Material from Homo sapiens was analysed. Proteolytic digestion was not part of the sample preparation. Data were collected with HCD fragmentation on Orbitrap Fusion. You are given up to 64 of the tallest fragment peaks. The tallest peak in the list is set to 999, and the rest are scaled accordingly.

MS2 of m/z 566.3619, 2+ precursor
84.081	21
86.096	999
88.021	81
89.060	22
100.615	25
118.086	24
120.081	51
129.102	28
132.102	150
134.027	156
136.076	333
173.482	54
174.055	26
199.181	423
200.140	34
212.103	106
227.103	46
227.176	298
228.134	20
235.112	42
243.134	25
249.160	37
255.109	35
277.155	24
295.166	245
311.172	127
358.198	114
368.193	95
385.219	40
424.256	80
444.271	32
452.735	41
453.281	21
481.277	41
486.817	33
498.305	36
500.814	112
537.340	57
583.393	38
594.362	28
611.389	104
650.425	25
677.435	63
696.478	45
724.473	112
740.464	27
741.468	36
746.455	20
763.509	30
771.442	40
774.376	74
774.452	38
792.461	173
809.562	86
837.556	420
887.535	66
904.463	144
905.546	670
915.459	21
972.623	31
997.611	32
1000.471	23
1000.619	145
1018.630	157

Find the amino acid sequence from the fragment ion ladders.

The 2+ precursor ion, m/z 566.3619, has neutral mass 1130.709 Da.

Series: y; read from: C-terminus; start: water plus a proton (19.018):
y1 132.102: +113.084 = L/I
y2 295.166: +163.064 = Y
y? 677.435: +382.269 = unidentified residues
y? 792.461: +115.026 = D
y? 905.546: +113.085 = L/I
y? 1018.630: +113.084 = L/I
Subtract the last y ion from the whole peptide (MH+): 113.09 = L/I

Take a proton (1.007) as the start and read the b series from the N-terminus:
b2 227.176: +226.169 = maybe L/I + L/I
b? 611.389: +384.213 = unidentified residues
b? 724.473: +113.084 = L/I
b? 837.556: +113.083 = L/I
b? 1000.619: +163.063 = Y
Final b -> MH+ less water: 113.09 = L/I

From b 611.389, y 677.435 and the neutral mass: 156.10 = R

Matched peptide: ILLDRLLYL. Calculated mass: 1130.706 Da. The steps do not tell L from I, so the letters chosen there are not shown by the ladders.

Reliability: 0.99
Labelled peaks: 132.102 = y1, 295.166 = y2, 677.435 = y5, 792.461 = y6, 905.546 = y7, 453.281 = y7++, 1018.630 = y8, 227.176 = b2, 611.389 = b5, 724.473 = b6, 837.556 = b7, 1000.619 = b8, 500.814 = b8++, 277.155 = y2-H2O, 774.452 = y6-H2O, 887.535 = y7-H2O, 444.271 = y7-H2O++, 594.362 = b5-NH3, 199.181 = a2, 583.393 = a5, 696.478 = a6, 809.562 = a7, 972.623 = a8, 385.219 = int(LDR), 498.305 = int(LLDR), 86.096 = imm(L/I), 136.076 = imm(Y)